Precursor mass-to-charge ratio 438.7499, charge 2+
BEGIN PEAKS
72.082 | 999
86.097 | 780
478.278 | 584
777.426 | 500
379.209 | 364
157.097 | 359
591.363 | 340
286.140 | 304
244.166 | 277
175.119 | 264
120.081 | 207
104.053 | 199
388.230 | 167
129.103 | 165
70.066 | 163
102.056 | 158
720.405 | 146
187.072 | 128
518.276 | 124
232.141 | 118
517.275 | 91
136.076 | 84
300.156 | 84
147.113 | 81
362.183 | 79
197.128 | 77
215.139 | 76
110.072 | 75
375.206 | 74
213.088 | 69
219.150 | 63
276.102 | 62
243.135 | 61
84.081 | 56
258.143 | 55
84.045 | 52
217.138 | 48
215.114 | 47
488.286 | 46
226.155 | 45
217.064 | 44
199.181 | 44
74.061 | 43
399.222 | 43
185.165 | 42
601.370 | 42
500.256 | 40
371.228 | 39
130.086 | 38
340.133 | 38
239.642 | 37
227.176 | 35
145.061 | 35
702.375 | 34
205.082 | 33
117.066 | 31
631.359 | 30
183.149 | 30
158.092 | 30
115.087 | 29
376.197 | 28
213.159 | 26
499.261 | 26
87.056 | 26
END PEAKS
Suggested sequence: VGEIVFGR (confident, 99%)
Mass error: -1.4 ppm; Protein match: Enoyl reductase (ER) domain-containing protein (SMACR_05628, A0A8S8ZIR0); Precursor neutral mass: 875.485 Da; Residues the ladder does not order: none
Assigned peaks:
72.082  imm V
86.097  imm L/I
478.278  y4
777.426  y7
379.209  y3
157.097  b2
591.363  y5
286.140  b3
175.119  y1
120.081  imm F
129.103  a2
102.056  imm E
720.405  y6
187.072  int(GE)
232.141  y2
300.156  int(GEI)
362.183  y3-NH3
215.139  int(EI-CO)
243.135  int(EI)
258.143  a3
84.045  imm E-H2O
215.114  y2-NH3
399.222  b4
185.165  int(IV-CO)
371.228  a4
239.642  y4++
158.092  y1-NH3
213.159  int(IV)

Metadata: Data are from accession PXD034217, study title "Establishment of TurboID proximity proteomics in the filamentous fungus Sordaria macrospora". Species: Sordaria macrospora. The digesting enzyme was trypsin. Spectrometer: Q Exactive HF. Multiply charged fragments may be listed at their singly charged m/z, since the data were charge-deconvoluted.